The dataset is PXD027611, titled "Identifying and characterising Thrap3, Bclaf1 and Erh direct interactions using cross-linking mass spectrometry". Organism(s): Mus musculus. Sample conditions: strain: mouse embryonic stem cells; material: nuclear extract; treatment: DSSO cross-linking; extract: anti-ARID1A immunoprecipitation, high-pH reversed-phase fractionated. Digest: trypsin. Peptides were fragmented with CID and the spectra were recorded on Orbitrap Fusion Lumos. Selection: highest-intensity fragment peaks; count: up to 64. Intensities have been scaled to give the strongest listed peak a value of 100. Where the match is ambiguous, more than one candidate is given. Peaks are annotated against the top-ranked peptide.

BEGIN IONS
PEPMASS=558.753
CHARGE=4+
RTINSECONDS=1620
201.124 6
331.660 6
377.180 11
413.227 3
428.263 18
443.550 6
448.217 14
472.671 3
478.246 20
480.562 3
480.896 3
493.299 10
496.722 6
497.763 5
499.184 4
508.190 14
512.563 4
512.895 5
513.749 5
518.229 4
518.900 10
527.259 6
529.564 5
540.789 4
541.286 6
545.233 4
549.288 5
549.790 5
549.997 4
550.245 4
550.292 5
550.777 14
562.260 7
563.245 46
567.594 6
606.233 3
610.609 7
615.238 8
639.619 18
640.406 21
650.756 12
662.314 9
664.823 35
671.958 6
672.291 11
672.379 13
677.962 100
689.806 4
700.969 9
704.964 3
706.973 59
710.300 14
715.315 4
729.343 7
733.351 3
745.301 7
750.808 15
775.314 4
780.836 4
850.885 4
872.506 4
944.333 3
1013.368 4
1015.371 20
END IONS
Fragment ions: y3 at 413.227, y4 at 541.286, y11^2 at 664.823, y11^3 at 443.550, y12^2 at 729.343, y14^2 at 850.885, y14^3 at 567.594, y15^3 at 610.609, y16^3 at 639.619, y17^3 at 677.962, y18^3 at 706.973, b2 at 201.124, b7 at 775.314, b13^2 at 715.315, b14^2 at 780.836
Best candidate: LSDSENEEPSRGQMMQTHR
Reliability: 0.99
Theoretical neutral mass: 2230.9695 Da
Bonds covered: 11 of 18
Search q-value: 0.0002
Protein match: E3 ubiquitin-protein ligase RNF169 (Rnf169, E9Q7F2)
Precursor neutral mass: 2230.983 Da